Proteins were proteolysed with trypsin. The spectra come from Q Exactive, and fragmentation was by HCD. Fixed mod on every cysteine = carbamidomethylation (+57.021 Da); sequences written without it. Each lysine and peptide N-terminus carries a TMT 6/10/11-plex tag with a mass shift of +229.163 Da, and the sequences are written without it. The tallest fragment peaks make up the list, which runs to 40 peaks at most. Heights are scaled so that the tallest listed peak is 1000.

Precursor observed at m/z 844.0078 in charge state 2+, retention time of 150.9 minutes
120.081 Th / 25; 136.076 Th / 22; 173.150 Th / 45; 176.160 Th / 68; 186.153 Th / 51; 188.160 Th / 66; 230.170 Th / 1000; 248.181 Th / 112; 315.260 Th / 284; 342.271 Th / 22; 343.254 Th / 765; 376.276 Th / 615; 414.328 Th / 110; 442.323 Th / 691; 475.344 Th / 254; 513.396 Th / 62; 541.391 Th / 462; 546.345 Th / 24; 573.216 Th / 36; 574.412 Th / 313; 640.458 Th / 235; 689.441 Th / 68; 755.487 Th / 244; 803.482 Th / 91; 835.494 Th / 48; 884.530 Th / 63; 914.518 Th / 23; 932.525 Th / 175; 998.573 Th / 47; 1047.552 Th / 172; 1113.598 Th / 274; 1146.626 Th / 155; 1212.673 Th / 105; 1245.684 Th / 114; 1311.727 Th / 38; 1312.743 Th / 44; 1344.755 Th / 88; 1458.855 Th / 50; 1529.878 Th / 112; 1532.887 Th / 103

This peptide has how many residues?
It has 11 residues.

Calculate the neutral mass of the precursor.
Neutral mass: 1686.001 Da; formula: (m/z − 1.00728) × 2.

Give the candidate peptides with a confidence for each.
LVVVDENDVVK
Confidence: very strong

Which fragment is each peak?
230.170 [cleaved tag], 315.260 [a1], 343.254 [b1], 376.276 [y1], 414.328 [a2], 442.323 [b2], 475.344 [y2], 513.396 [a3], 541.391 [b3], 574.412 [y3], 640.458 [b4], 689.441 [y4], 755.487 [b5], 803.482 [y5], 835.494 [precursor-17^2], 884.530 [b6], 914.518 [y6-18], 932.525 [y6], 998.573 [b7], 1047.552 [y7], 1113.598 [b8], 1146.626 [y8], 1212.673 [b9], 1245.684 [y9], 1311.727 [b10], 1344.755 [y10]

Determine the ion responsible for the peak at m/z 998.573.
m/z 998.573 represents b7, namely the first 7 residues (LVVVDEN), charge 1+.